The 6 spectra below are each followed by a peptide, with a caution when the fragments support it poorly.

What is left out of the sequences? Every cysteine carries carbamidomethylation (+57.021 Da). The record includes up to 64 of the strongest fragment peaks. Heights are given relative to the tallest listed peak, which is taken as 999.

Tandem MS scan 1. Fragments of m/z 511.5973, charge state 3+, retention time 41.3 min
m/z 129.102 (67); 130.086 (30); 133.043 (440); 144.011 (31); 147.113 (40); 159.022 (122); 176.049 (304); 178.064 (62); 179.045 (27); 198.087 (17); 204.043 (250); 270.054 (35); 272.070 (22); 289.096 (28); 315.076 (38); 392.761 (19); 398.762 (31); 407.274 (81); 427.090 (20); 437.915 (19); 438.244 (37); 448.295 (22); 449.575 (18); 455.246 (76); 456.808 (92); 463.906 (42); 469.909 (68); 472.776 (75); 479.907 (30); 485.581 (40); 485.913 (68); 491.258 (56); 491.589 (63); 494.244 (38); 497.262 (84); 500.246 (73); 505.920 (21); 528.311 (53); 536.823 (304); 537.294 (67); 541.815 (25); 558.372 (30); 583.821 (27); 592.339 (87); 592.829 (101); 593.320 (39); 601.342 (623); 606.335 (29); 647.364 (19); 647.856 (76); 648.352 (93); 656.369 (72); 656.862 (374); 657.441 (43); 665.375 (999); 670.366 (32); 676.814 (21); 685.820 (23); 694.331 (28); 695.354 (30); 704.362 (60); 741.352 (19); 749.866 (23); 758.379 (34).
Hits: no confident match

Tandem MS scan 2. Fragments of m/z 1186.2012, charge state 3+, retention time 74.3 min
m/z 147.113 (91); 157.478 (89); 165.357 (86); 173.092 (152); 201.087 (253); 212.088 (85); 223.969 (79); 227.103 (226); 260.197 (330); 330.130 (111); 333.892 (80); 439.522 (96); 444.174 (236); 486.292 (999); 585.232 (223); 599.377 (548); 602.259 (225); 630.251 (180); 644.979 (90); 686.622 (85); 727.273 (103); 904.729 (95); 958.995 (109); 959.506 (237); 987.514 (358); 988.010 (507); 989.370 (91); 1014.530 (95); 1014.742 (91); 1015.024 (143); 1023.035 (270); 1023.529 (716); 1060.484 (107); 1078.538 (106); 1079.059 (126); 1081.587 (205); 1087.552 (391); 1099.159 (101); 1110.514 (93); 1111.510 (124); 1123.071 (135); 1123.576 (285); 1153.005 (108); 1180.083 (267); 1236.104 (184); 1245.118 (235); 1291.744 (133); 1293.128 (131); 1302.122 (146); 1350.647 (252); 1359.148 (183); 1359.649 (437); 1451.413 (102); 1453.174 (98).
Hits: none found

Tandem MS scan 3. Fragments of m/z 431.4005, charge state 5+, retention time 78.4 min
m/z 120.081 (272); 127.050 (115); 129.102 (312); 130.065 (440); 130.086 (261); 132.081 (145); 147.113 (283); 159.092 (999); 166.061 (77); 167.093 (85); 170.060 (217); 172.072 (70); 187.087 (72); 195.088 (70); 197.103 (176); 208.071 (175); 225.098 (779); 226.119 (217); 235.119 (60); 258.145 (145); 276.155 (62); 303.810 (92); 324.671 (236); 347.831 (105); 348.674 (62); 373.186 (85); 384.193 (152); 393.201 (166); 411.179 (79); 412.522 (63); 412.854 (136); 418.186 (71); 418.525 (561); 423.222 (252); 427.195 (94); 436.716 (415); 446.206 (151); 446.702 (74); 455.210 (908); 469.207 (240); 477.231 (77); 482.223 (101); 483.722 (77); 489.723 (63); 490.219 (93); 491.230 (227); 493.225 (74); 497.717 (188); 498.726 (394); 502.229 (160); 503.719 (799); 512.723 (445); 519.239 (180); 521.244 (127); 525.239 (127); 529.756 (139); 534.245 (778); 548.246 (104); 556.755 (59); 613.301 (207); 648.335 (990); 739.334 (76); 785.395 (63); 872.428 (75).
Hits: unassigned

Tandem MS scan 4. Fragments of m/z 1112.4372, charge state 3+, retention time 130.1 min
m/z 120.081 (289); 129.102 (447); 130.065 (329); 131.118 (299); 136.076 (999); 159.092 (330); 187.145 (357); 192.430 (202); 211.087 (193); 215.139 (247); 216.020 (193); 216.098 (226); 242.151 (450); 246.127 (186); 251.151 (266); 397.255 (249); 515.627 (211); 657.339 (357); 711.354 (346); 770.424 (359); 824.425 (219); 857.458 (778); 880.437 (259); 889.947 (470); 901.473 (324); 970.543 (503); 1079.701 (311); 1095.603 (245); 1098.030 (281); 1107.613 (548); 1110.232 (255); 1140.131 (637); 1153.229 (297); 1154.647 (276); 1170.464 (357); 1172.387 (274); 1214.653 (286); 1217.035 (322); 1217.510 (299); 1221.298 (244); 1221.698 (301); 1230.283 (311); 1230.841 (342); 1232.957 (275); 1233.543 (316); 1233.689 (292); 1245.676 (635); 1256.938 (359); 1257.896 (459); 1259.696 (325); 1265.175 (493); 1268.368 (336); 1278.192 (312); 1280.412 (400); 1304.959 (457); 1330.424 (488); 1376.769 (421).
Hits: no peptide assigned

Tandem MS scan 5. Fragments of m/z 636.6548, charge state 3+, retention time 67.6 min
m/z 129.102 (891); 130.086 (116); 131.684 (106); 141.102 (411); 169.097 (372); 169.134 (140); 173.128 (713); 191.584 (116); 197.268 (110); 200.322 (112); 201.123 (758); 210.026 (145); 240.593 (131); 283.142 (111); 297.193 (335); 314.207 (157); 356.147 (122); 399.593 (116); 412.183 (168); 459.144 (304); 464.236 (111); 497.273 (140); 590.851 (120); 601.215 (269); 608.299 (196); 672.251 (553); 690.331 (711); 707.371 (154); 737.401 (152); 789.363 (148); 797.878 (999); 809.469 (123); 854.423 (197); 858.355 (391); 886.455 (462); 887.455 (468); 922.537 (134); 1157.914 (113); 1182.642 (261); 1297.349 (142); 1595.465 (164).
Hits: no reliable match

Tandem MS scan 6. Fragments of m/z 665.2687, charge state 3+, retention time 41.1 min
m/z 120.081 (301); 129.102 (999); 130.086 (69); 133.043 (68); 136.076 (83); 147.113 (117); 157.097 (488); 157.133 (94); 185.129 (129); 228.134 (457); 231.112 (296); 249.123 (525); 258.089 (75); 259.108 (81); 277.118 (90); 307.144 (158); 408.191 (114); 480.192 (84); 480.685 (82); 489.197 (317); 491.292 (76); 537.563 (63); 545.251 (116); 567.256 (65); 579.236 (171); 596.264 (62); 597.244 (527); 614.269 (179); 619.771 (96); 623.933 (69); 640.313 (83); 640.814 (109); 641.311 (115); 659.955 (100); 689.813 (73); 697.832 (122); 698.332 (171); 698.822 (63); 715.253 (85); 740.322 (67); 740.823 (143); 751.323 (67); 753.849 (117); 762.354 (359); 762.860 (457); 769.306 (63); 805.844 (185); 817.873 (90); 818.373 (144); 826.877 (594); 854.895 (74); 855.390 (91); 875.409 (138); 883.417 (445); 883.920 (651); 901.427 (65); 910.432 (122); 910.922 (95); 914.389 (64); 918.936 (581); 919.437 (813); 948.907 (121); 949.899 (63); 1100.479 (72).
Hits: unassigned

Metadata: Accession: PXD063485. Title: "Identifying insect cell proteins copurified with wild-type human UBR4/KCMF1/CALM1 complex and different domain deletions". Sample organism: Trichoplusia ni. Recorded for this sample: strain: High Five cells; material: purified recombinant human UBR4/KCMF1/CALM1 complex with copurified insect proteins; extract: HisTrap affinity and size-exclusion purification. Protein cleavage by trypsin. MS2 spectra: HCD, acquired on Orbitrap Exploris 480.